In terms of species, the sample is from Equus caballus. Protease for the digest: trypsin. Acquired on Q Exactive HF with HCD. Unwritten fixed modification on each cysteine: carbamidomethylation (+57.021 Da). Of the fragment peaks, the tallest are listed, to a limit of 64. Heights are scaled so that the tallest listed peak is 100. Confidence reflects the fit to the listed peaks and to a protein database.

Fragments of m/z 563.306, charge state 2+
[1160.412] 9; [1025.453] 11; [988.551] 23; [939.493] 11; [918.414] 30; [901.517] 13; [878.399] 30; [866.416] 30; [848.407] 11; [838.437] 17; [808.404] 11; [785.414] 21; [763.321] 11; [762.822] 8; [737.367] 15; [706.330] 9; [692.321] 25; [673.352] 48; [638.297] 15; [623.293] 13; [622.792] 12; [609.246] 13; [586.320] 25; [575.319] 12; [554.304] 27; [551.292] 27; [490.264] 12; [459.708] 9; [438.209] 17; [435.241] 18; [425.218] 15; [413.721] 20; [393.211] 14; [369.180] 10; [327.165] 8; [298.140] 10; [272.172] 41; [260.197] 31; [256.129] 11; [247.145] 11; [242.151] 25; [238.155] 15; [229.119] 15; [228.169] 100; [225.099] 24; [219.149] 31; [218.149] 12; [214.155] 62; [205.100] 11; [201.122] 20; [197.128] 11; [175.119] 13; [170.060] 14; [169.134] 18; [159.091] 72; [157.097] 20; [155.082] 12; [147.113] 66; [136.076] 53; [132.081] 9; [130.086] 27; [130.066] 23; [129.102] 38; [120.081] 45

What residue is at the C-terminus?
Lysine, symbol K.

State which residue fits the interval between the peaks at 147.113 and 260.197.
A residue mass of 113.084, that of leucine or isoleucine (L/I), matches the observed gap of 113.084.

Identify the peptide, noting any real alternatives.
HSNVIWEIK, 0.99

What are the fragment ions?
129.102 -> y1-H2O, 130.086 -> y1-NH3, 147.113 -> y1, 159.091 -> imm. W, 225.099 -> b2, 260.197 -> y2, 438.209 -> b4, 551.292 -> b5, 554.304 -> precursor-H2O²⁺, 575.319 -> y4, 737.367 -> b6, 848.407 -> b7-H2O, 866.416 -> b7, 901.517 -> y7, 988.551 -> y8

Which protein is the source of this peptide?
Leukemia inhibitory factor receptor (LIFR, F6WDY0), residues 402 to 410.

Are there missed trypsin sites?
Zero.

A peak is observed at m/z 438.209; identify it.
The ion b4 accounts for m/z 438.209: the first 4 residues (HSNV), charge 1+.